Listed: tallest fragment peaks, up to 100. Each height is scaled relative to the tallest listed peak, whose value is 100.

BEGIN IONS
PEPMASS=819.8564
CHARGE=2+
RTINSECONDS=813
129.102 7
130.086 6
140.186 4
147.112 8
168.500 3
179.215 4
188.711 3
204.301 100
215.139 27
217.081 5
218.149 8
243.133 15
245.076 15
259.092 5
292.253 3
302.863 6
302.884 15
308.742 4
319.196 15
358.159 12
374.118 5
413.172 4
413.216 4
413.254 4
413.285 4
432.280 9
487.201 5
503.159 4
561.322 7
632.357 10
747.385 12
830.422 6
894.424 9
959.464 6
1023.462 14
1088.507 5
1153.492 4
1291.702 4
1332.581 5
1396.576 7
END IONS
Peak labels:
* 147.112 = y1
* 218.149 = y2
* 319.196 = y3
* 432.280 = y4
* 561.322 = y5
* 632.357 = y6
* 747.385 = y7
* 894.424 = y8
* 1023.462 = y9
* 1396.576 = y12
* 243.133 = b2
* 358.159 = b3
* 487.201 = b4
* 129.102 = y1-H2O
* 130.086 = y1-NH3
* 830.422 = y8-CH4SO
* 959.464 = y9-CH4SO
* 1088.507 = y10-CH4SO
* 1332.581 = y12-CH4SO
* 215.139 = a2
* 217.081 = int. ED-CO
* 245.076 = int. ED
* 259.092 = int. EE
* 374.118 = int. EDE
* 503.159 = int. EDEE
Top candidate: LEDEEEM[+15.9949]N[+0.9840]AELTAK
Reliability: almost certain, 99%
Mods: oxidation on M7 and deamidation on N8
Calculated mass: 1637.6978 Da
Error: +0.3 ppm
Share of listed intensity explained: 58%
Backbone bonds with an ion: 12 of 13
Order not shown by the fragments: L1-E2

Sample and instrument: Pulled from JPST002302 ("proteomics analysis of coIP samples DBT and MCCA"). The sample was prepared from Mus musculus. Proteins were cut into peptides with trypsin. These are HCD spectra acquired on Q Exactive.